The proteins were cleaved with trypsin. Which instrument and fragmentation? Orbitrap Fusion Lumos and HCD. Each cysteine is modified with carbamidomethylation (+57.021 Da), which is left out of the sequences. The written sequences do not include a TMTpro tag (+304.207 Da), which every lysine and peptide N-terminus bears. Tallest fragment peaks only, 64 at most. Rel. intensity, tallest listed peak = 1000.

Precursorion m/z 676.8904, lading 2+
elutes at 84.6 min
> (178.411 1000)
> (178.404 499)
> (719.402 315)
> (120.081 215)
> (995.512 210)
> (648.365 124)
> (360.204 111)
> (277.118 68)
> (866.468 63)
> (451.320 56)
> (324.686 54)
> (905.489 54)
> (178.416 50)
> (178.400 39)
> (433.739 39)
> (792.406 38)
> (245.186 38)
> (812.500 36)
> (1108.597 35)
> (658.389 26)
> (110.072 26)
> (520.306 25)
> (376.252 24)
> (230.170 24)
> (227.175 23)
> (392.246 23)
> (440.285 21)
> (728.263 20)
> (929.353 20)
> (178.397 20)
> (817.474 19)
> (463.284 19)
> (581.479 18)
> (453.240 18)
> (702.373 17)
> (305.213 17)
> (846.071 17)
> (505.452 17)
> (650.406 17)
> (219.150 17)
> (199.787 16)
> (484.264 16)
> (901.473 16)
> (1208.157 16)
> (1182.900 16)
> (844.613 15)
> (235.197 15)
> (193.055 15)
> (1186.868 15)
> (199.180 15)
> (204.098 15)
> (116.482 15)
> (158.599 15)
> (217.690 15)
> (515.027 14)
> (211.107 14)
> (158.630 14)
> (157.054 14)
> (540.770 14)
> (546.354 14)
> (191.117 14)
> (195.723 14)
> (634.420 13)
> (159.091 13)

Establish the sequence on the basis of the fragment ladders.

Precursor: m/z 676.8904; charge: 2+; neutral mass: 1351.766 Da.

b series (read from the N-terminus; start 1.007, a proton):
b1 376.252: +375.245 = A with the terminal +304.21
b2 463.284: +87.032 = S
b3 520.306: +57.022 = G
b4 648.365: +128.059 = Q
b5 719.402: +71.037 = A
b6 866.468: +147.066 = F
b7 995.512: +129.044 = E
b8 1108.597: +113.085 = L/I
Going from the last b ion to the whole peptide (MH+ minus water): 226.17 = perhaps L/I + L/I

Reading, N- to C-terminus: ASGQAFEL[226.17 Da] (unresolved stretches are given as masses). L = Leu or Ile.

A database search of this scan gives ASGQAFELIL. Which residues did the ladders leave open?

IL accounts for the 226.17 gap (calc. 226.168).
Total: 1351.767 Da calculated, 1351.766 Da from the precursor.

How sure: confident, 99%
Matched peaks: 120.081 imm(F), 227.175 y2-H2O, 245.186 y2, 305.213 whole tag, 376.252 b1, 463.284 b2, 520.306 b3, 648.365 b4, 702.373 b5-NH3, 719.402 b5, 866.468 b6, 995.512 b7, 1108.597 b8